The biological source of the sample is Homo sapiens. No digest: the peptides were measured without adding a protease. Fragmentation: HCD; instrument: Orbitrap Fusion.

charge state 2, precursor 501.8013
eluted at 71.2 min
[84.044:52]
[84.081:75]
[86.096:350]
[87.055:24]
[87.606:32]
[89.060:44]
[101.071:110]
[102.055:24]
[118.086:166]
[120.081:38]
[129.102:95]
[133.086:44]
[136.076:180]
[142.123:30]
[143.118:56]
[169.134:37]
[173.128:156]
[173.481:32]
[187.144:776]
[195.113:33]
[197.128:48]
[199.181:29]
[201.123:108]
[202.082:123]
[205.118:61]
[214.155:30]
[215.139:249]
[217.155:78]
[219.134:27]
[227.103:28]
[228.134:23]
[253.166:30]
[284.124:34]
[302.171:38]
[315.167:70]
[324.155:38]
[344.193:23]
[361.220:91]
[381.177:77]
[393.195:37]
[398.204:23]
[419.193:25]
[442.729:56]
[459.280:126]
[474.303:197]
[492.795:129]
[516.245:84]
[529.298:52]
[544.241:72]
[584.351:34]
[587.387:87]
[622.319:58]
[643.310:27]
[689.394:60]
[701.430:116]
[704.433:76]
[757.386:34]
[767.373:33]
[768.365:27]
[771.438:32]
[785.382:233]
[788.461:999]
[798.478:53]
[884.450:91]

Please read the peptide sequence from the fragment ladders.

The precursor has m/z 501.8013 and charge 2+, which gives a neutral mass of 1001.588 Da.

y ions: C-terminus first, starting mass water plus a proton (19.018):
y1 118.086: +99.068 = V
y2 205.118: +87.032 = S
y3 361.220: +156.102 = R
y4 474.303: +113.083 = L/I
y5 587.387: +113.084 = L/I
y6 701.430: +114.043 = N
y7 788.461: +87.031 = S
Remaining mass between the last y ion and MH+: 214.13 = tentatively L/I + T, order unknown

b series, N-terminal residue first, counted from a proton (1.007):
b2 215.139: +214.132 = tentatively L/I + T, order unknown
b3 302.171: +87.032 = S
b5 529.298: +227.127 = tentatively A + R, or L/I + N, or Q + V, order unknown
b7 798.478: +269.180 = tentatively L/I + R, order unknown
From: last b ion; to: whole peptide (MH+ - H2O); difference: 186.11 = tentatively S + V, order unknown

So far the sequence reads [gap 214.132]SNLLRSV, with masses in place of the unread parts. L is written for L/I.

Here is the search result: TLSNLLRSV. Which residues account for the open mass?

- TL: calculated 214.132, observed 214.132
Peptide mass: 1001.587 Da (calculated).

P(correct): 99%
Fragment assignments: 86.096 immonium L/I, 87.055 immonium N, 118.086 y1, 173.128 internal-LS-CO, 187.144 a2, 197.128 b2-H2O, 201.123 internal-LS, 202.082 internal-SN, 205.118 y2, 215.139 b2, 228.134 internal-NL, 302.171 b3, 315.167 internal-LSN, 344.193 y3-NH3, 361.220 y3, 398.204 b4-H2O, 474.303 y4, 492.795 precursor-H2O(2+), 529.298 b5, 587.387 y5, 701.430 y6, 771.438 y7-NH3, 788.461 y7, 798.478 b7